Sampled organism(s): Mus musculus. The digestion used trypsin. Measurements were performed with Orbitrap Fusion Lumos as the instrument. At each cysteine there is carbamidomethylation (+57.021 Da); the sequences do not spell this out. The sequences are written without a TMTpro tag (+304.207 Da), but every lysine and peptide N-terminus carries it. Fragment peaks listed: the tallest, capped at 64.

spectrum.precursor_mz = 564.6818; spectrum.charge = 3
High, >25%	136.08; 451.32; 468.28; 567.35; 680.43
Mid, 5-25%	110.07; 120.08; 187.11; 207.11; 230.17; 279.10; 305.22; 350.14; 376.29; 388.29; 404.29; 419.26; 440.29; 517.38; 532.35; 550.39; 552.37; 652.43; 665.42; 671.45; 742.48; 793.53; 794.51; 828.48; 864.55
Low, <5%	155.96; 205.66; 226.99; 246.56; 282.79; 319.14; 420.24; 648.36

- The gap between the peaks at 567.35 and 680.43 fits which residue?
  Observed 113.08, residue mass 113.08, matched to leucine or isoleucine (L/I).

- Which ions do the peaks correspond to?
  136.08 [imm Y], 279.10 [internal-YD], 305.22 [intact tag], 350.14 [internal-AYD], 440.29 [a1], 451.32 [y1], 468.28 [b1], 550.39 [y2], 567.35 [b2], 652.43 [a3], 665.42 [y3], 680.43 [b3], 793.53 [b4], 828.48 [y4], 864.55 [b5]

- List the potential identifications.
  YVLLAYDVK - high

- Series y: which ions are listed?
  y1, y2, y3 and y4.

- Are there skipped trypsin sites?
  Missed cleavages: none.

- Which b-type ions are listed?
  b1, b2, b3, b4 and b5.